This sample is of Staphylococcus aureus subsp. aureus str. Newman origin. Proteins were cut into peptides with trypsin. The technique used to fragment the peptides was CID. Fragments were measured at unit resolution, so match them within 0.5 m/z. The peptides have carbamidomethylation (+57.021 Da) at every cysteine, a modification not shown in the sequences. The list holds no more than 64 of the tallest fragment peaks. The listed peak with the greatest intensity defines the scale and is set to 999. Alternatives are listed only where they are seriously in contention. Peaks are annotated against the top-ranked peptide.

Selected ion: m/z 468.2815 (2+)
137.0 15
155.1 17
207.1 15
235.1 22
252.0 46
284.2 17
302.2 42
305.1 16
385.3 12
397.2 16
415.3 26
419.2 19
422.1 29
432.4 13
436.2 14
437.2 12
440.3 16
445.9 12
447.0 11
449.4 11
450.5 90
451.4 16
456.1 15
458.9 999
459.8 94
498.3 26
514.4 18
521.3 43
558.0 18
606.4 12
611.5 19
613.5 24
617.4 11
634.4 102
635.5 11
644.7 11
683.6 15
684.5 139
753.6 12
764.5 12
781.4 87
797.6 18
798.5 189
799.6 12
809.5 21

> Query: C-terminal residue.
K (lysine).

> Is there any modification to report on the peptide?
Yep: a heavy SILAC label on K8.

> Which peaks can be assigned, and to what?
235.1	b2-NH3
252.0	b2
302.2	y2
415.3	y3
422.1	b4
458.9	prec-H2O++
521.3	b5
613.5	y5
634.4	b6
635.5	b6 iso1
684.5	y6
781.4	b7
798.5	y7
799.6	y7 iso1

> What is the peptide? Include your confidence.
  HNAVVLFK[+8.0142]: confident, 99%

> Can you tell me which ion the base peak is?
That peak, m/z 458.9, is prec-H2O++: the whole peptide after loss of water.

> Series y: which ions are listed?
y2, y3, y5, y6 and y7.